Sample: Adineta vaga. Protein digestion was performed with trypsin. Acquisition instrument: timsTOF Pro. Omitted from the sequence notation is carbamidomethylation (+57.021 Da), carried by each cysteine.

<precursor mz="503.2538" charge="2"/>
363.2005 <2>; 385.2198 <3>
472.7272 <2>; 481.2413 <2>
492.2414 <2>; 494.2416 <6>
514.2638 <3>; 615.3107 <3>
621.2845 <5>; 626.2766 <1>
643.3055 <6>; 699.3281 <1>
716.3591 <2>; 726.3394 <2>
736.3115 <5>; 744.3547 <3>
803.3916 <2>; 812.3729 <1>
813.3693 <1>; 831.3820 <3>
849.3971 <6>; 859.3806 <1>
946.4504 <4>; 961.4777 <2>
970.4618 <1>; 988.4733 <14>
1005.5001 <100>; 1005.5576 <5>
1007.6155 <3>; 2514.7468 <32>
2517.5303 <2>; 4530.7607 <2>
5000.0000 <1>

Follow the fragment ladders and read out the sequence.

Since the precursor at m/z 503.2538 has charge 2+, its neutral mass is 1004.493 Da.

Series: y; read from: C-terminus; start: water plus a proton (19.018):
y ion 363.2005: +344.1827 = residues left unassigned
y ion 492.2414: +129.0409 = E
y ion 621.2845: +129.0431 = E
y ion 736.3115: +115.0270 = D
y ion 849.3971: +113.0856 = L/I
Spacing between the final y ion and MH+: 156.10 = R

Series: b; read from: N-terminus; start: a proton (1.007):
b ion 385.2198: +384.2125 = residues left unassigned
b ion 514.2638: +129.0440 = E
b ion 643.3055: +129.0417 = E
b ion 744.3547: +101.0492 = T
b ion 831.3820: +87.0273 = S
Last b ion to MH+ minus water: 156.11 = R

Result: RLDEETSR, 1004.489 Da (calculated). Telling L from I takes more than these masses.

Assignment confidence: very strong, 99%
Fragment ions: 363.20 (y3), 385.22 (b3), 492.24 (y4), 494.24 (precursor-H2O^2), 514.26 (b4), 615.31 (a5), 621.28 (y5), 626.28 (b5-NH3), 643.31 (b5), 716.36 (a6), 726.34 (b6-H2O), 736.31 (y6), 744.35 (b6), 803.39 (a7), 813.37 (b7-H2O), 831.38 (b7), 849.40 (y7), 1005.50 (precursor)